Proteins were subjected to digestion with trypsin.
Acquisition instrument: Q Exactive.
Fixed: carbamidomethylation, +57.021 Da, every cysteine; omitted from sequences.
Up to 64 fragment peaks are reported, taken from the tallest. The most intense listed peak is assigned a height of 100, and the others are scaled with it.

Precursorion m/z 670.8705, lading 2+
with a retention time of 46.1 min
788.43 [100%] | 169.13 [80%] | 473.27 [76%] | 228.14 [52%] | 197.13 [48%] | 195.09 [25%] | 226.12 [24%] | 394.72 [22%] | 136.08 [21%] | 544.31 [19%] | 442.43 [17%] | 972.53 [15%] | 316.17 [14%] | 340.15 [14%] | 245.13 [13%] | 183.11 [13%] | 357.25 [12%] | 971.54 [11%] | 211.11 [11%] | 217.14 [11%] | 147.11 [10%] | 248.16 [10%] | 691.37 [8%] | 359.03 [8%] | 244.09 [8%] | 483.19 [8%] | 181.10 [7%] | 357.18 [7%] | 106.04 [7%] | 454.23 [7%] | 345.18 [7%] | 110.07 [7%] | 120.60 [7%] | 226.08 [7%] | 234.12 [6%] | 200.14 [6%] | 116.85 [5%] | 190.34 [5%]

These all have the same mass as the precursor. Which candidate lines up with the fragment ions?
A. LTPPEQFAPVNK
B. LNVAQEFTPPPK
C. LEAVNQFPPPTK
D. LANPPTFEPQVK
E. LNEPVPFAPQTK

LNEPVPFAPQTK, listed as E. The b and y ions that match come to 1 for A, 2 for B, 2 for C, 1 for D and 10 for E.

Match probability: 90%
Peak identities: y(1) at 147.11 | y(2) at 248.16 | y(4) at 473.27 | y(5) at 544.31 | y(6) at 691.37 | y(7) at 788.43 | y(7)^2+ at 394.72 | b(2) at 228.14 | b(3) at 357.18 | b(4) at 454.23 | b(2)-NH3 at 211.11 | b(3)-NH3 at 340.15 | a(2) at 200.14 | internal PV-CO at 169.13 | internal PV at 197.13 | internal PF-CO at 217.14 | internal NE-H2O at 226.08 | internal PQ at 226.12 | internal NE at 244.09 | internal PF at 245.13 | internal PFA at 316.17